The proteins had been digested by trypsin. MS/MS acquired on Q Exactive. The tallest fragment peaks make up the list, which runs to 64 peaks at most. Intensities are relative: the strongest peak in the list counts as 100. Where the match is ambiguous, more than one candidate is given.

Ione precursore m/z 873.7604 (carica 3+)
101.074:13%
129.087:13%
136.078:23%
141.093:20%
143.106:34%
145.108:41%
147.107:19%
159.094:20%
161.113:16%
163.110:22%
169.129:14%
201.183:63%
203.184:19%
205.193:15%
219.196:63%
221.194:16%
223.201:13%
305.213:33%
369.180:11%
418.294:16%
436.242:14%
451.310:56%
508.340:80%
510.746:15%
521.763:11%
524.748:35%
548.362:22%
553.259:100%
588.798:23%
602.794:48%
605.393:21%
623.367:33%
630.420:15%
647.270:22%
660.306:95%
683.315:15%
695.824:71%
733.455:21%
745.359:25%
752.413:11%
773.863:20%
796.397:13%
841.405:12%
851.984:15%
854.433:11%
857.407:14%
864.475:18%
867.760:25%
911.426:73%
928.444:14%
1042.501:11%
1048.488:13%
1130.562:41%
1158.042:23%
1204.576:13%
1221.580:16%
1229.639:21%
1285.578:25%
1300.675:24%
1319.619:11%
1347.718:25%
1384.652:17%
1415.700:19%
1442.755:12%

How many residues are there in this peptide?
Peptide length = 20 residues.

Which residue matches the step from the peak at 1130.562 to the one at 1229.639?
For a gap of 99.077, the match is valine (V), with residue mass 99.068.

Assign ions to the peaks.
y2 508.340, y3 623.367, y4 752.413, y8 1130.562, y9 1229.639, y10 1300.675, y11 1415.700, b4 683.315, b5 796.397, b6 911.426, b7 1048.488, b7 2+ 524.748, b8 2+ 553.259, b9 1204.576, b9 2+ 602.794, b10 1319.619, b10 2+ 660.306, b11 2+ 695.824, b12 2+ 745.359, b13 2+ 773.863, prec-H2O 3+ 867.760, Y immonium 136.078, tag ion 305.213

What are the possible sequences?
* [iTRAQ8plex]-C[Methylthio]GTALDHGVN[Deamidated]AVGYGTEN[Deamidated]GK[iTRAQ8plex] - 99%